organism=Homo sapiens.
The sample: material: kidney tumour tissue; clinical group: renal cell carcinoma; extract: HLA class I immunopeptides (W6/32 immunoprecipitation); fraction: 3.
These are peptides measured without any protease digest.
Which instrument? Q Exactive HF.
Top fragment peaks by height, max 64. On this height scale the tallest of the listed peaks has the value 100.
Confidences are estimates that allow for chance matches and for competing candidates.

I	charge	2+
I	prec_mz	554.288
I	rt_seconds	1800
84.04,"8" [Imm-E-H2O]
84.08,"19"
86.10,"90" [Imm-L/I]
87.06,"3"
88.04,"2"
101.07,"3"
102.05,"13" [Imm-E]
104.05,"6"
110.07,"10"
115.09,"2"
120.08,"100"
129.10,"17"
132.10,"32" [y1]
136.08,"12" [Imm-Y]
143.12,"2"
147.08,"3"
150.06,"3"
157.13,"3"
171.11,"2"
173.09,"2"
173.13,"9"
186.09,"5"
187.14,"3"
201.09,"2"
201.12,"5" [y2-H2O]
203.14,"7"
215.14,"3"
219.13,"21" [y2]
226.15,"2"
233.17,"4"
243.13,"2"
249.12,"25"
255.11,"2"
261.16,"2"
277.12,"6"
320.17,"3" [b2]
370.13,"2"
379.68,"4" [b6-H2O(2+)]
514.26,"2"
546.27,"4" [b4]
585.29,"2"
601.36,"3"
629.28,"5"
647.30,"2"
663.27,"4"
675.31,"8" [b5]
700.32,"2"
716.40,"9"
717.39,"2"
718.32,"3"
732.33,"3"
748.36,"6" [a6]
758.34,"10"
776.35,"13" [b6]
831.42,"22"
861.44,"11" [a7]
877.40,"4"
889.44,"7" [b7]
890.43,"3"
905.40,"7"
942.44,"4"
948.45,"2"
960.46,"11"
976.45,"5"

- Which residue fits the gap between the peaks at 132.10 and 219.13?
  The residue matching the gap of 87.03 is serine (S), residue mass 87.03.

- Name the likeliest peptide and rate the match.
  RYPEETLSL, probability 99%

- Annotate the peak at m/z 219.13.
  m/z 219.13 represents y2, namely the last 2 residues (SL), charge 1+.